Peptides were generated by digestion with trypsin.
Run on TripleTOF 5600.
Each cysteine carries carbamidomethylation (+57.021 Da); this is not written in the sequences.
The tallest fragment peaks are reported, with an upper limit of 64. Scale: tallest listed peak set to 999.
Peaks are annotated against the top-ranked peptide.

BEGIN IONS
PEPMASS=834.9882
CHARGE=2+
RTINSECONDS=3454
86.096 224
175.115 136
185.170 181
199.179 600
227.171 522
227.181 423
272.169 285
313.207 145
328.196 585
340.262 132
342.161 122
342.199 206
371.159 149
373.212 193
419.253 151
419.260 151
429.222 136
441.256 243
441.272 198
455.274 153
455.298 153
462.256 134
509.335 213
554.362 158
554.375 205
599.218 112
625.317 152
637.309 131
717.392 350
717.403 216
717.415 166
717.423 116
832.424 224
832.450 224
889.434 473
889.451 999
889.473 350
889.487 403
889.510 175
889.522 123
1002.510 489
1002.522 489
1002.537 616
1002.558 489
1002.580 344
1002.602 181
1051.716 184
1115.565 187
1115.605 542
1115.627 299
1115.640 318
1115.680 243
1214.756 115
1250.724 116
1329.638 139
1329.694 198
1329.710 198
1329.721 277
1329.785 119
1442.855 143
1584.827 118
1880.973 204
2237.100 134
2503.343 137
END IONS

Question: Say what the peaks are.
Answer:
86.096	immonium L/I
199.179	a2
227.171	b2
272.169	y2
340.262	b3
342.199	int LLD
441.272	int LLDV
554.362	b5
717.403	y6
832.424	y7
889.451	y8
1002.537	y9
1115.627	y10
1250.724	b12
1329.721	y12

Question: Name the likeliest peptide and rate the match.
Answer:
  LLLDVLLGDANLFPR (firm, 99%)

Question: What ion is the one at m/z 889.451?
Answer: Ion y8 is the peak at m/z 889.451: the last 8 residues (GDANLFPR), charge 1+.

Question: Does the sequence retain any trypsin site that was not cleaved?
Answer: Missed cleavages: none.